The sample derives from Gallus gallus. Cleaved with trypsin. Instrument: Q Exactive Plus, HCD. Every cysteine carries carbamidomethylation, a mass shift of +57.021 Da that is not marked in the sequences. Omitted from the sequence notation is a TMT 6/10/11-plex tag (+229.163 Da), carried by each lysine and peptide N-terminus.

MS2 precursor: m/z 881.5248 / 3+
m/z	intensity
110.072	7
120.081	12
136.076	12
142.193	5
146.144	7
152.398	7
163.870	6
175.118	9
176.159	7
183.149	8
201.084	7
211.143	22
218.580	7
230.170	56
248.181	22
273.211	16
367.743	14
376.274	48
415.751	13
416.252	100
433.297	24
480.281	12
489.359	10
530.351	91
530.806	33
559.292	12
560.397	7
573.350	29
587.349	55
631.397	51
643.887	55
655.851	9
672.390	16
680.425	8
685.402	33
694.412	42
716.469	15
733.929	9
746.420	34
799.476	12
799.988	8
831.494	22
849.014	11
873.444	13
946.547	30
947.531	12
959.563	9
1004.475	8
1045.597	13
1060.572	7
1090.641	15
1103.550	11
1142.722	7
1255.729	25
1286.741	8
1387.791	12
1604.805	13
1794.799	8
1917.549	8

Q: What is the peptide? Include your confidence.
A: {"KEN[+0.9840]QTILTPLVSLDTPGK": "very strong, 99%"}

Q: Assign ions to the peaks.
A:
ion	m/z
y1	376.274
y2	433.297
y3	530.351
y4	631.397
y5	746.420
y7	946.547
y8	1045.597
y10	1255.729
b2	716.469
b3	831.494
b3++	416.252
b4	959.563
b4++	480.281
b5++	530.806
b6++	587.349
b7++	643.887
b8++	694.412
b10++	799.476
b11++	849.014
b8-H2O++	685.402
b9-H2O++	733.929
int. PL-CO	183.149
int. PL	211.143
intact tag	230.170